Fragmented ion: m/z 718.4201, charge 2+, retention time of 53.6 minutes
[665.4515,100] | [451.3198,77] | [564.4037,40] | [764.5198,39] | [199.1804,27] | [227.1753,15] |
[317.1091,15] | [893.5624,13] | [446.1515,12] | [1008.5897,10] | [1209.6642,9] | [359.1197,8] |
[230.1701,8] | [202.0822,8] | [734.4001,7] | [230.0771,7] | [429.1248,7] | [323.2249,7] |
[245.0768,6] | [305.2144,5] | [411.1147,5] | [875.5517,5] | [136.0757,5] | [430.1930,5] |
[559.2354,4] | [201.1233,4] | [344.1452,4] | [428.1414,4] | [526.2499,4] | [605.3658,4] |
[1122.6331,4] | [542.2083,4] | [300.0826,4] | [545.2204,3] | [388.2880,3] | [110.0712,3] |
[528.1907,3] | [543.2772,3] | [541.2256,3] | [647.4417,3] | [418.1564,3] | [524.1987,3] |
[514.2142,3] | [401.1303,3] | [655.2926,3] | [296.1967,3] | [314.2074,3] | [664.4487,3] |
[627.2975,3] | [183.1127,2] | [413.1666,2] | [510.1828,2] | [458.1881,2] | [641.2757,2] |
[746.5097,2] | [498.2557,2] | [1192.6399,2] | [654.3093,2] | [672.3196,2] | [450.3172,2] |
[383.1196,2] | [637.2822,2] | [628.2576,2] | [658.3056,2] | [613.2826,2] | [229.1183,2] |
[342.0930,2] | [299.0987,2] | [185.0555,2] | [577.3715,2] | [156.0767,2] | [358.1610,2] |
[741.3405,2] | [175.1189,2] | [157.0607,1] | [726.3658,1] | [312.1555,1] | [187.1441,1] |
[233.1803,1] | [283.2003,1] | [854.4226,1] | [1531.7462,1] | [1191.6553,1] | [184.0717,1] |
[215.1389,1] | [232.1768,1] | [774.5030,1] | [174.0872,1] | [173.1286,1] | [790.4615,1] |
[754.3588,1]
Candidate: LLSNDEVTIK(tmtpro)
Match confidence: very high
Calculated mass: 1434.8254 Da; Precursor error: +0.1 ppm; Explained intensity: 77%; Cleavages seen: 8 of 9; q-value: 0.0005; Species: Rattus norvegicus; Measured neutral mass: 1434.826 Da
Assigned peaks:
- y1 +K(tmtpro), 451.3198
- y2 +I, 564.4037
- y3 +T, 665.4515
- y4 +V, 764.5198
- y5 +E, 893.5624
- y6 +D, 1008.5897
- y7 +N, 1122.6331
- y8 +S, 1209.6642
- b2 +LL, 227.1753
- b3 +S, 314.2074
- b5 +ND, 543.2772
- b6 +E, 672.3196
- y3-18, 647.4417
- y4-18, 746.5097
- y5-18, 875.5517
- y8-18, 1191.6553
- y8-17, 1192.6399
- b3-18, 296.1967
- b5-17, 526.2499
- b6-18, 654.3093
- b6-17, 655.2926
- b7-17, 754.3588
- b8-18, 854.4226
- a2, 199.1804
- int(LS-28), 173.1286
- int(SN-28), 174.0872
- int(LS-18), 183.1127
- int(SN-18), 184.0717
- int(TI-28), 187.1441
- int(LS), 201.1233
- int(SN), 202.0822
- int(TI), 215.1389
- int(EV), 229.1183
- int(ND), 230.0771
- int(DE), 245.0768
- int(SND-18), 299.0987
- int(SND), 317.1091
- int(DEV), 344.1452
- int(NDE), 359.1197
- int(LSND), 430.1930
- int(SNDE), 446.1515
- int(NDEV), 458.1881
- intact tag, 305.2144

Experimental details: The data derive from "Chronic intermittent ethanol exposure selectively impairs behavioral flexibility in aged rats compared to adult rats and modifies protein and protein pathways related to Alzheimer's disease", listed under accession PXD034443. The sample was prepared from Rattus norvegicus. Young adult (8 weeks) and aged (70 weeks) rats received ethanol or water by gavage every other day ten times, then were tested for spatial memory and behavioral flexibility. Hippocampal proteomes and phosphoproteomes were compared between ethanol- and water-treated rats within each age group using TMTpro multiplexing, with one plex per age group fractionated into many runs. Conditions of this sample: material: hippocampus; time: young adult (8 weeks old at start); tmt mix: ethanol gavage and water gavage rats; fraction: 19. The digesting enzyme was trypsin. Analysis was carried out on Q Exactive HF.